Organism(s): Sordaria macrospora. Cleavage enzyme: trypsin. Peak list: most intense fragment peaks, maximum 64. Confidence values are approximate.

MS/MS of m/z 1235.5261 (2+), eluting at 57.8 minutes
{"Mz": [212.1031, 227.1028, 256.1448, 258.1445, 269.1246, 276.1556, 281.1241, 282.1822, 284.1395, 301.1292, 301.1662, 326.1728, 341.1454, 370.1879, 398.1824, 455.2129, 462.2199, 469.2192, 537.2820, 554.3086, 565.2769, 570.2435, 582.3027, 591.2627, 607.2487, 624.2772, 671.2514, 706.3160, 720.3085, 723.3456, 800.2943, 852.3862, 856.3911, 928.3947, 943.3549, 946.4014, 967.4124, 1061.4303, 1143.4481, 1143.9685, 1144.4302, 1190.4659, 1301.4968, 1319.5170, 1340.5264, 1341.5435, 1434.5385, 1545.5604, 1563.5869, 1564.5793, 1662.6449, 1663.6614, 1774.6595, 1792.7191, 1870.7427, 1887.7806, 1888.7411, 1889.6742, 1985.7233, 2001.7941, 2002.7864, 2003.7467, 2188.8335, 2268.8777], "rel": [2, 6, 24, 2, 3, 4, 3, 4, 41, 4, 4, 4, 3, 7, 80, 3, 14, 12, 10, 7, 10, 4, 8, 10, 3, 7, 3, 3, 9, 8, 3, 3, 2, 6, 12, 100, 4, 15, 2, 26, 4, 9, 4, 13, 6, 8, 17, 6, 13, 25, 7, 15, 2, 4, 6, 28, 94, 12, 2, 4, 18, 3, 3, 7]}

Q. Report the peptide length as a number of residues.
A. Residues: 21.

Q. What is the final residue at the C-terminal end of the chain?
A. Lysine, symbol K.

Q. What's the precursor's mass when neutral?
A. The neutral mass is 2469.038 Da, from (m/z − 1.00728) × 2.

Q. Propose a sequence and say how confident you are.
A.
1. ALPWNPEVEDEEDPEEEGEEK [very strong]

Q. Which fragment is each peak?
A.
internal NP: 212.1031
internal PE: 227.1028
internal PW-CO: 256.1448
y(2)-H2O: 258.1445
y(2): 276.1556
b(3): 282.1822
internal PW: 284.1395
internal WN: 301.1292
internal PEV: 326.1728
internal NPE: 341.1454
internal PWN: 398.1824
internal PEVE: 455.2129
y(4): 462.2199
a(5): 554.3086
b(5)-NH3: 565.2769
internal PEVED: 570.2435
b(5): 582.3027
y(5): 591.2627
internal PWNPE: 624.2772
internal PEEEGE: 671.2514
y(6): 720.3085
internal PWNPEV: 723.3456
y(8)-H2O: 928.3947
y(8): 946.4014
y(9): 1061.4303
y(19) 2+: 1143.4481
y(10): 1190.4659
y(11)-H2O: 1301.4968
y(11): 1319.5170
y(12): 1434.5385
y(13)-H2O: 1545.5604
y(13): 1563.5869
y(14): 1662.6449
y(15)-NH3: 1774.6595
y(16)-H2O: 1870.7427
y(16): 1888.7411
y(17): 2002.7864
y(19)-NH3: 2268.8777